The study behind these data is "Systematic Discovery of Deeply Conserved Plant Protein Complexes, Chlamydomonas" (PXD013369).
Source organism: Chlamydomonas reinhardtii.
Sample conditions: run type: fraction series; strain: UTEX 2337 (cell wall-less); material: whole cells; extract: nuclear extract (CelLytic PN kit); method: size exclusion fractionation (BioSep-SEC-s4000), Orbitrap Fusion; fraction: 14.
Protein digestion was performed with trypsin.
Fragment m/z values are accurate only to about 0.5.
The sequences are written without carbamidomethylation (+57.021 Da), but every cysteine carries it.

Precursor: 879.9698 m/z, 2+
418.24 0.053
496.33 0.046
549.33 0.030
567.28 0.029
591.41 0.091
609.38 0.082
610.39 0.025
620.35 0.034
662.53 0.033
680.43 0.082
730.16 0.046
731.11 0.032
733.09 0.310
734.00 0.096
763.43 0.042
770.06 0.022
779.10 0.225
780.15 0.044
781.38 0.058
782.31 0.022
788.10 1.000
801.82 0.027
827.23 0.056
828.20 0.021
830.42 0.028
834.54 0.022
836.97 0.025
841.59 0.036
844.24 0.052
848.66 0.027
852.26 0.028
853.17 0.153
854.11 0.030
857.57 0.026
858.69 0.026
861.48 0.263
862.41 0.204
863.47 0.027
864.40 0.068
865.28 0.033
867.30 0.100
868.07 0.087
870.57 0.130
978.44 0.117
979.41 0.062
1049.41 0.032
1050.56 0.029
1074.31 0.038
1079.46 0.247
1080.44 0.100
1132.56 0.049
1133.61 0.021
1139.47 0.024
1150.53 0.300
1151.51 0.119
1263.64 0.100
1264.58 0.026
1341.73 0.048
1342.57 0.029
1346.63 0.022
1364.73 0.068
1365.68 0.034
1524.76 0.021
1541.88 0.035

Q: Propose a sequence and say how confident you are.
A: ALPITLATNDEAMTVAK
Estimated confidence: 0.99

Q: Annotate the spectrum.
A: 418.24 = y(4); 496.33 = b(5); 549.33 = y(5); 591.41 = b(6)-H2O; 609.38 = b(6); 610.39 = b(6) 13C; 620.35 = y(6); 662.53 = b(7)-H2O; 680.43 = b(7); 763.43 = b(8)-H2O; 779.10 = y(15)-H2O++; 781.38 = b(8); 782.31 = b(8) 13C; 788.10 = y(15)++; 864.40 = y(8); 865.28 = y(8) 13C; 978.44 = y(9); 979.41 = y(9) 13C; 1079.46 = y(10); 1080.44 = y(10) 13C; 1132.56 = y(11)-H2O; 1133.61 = y(11)-H2O 13C; 1139.47 = b(11); 1150.53 = y(11); 1151.51 = y(11) 13C; 1263.64 = y(12); 1264.58 = y(12) 13C; 1341.73 = b(13); 1342.57 = b(13) 13C; 1346.63 = y(13)-H2O; 1364.73 = y(13); 1365.68 = y(13) 13C; 1524.76 = b(15)-NH3; 1541.88 = b(15)